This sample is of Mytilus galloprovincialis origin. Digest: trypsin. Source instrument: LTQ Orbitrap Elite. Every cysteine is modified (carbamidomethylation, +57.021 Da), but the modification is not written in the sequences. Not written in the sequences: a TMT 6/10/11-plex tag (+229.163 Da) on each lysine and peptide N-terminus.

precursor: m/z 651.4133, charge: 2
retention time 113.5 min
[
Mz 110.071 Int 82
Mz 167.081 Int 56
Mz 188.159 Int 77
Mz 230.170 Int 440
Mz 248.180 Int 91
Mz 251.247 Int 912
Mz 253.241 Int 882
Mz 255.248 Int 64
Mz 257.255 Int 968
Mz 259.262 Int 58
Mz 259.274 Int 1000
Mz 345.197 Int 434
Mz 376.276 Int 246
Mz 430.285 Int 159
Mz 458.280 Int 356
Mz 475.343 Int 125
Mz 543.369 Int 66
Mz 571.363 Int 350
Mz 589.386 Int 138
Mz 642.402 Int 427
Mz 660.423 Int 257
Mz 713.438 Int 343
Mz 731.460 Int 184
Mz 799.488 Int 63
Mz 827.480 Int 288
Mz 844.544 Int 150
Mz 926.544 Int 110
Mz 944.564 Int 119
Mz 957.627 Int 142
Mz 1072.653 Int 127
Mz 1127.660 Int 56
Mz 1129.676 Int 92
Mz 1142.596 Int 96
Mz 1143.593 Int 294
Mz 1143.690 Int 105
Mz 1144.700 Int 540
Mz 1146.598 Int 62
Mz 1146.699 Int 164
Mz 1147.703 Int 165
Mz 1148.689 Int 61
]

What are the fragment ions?
y1 +K 376.276, y2 +V 475.343, y3 +N 589.386, y4 +A 660.423, y5 +A 731.460, y6 +L 844.544, y7 +L 957.627, b1 +D 345.197, b2 +L 458.280, b3 +L 571.363, b4 +A 642.402, b5 +A 713.438, b6 +N 827.480, b7 +V 926.544, a2 430.285, a3 543.369, a6 799.488, whole tag 230.170

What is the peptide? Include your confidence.
DLLAANVK (99%)